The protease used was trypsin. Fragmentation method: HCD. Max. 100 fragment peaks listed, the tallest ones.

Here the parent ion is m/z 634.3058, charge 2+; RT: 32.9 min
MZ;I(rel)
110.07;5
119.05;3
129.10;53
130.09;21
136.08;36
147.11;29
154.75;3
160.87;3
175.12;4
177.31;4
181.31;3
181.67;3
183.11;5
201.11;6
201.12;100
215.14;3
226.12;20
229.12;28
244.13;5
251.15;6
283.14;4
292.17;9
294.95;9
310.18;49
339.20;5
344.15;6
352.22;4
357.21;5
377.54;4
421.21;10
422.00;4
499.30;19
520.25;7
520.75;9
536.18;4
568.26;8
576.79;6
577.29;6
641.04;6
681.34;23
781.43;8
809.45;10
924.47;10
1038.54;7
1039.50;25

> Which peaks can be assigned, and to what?
147.11 → y1 +K
310.18 → y2 +Y
568.26 → y4 +Q(+0.98)E
681.34 → y5 +I
809.45 → y6 +K
924.47 → y7 +D
1039.50 → y8 +D
520.25 → y8^2+
576.79 → y9^2+ +L
229.12 → b2 +DL
344.15 → b3 +D
129.10 → y1-H2O
130.09 → y1-NH3
292.17 → y2-H2O
421.21 → y3-H2O
201.12 → a2
244.13 → internal-DK
357.21 → internal-DKI
136.08 → Imm-Y
520.75 → y8^2+ iso1
577.29 → y9^2+ iso1

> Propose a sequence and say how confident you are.
  DLDDKIQ(+0.98)EYK [99%]

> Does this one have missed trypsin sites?
1 altogether: after K5.

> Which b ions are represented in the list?
b2 and b3.

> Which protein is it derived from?
Serine/threonine-protein kinase Nek11 (NEK11, Q8NG66), residues 115 to 124.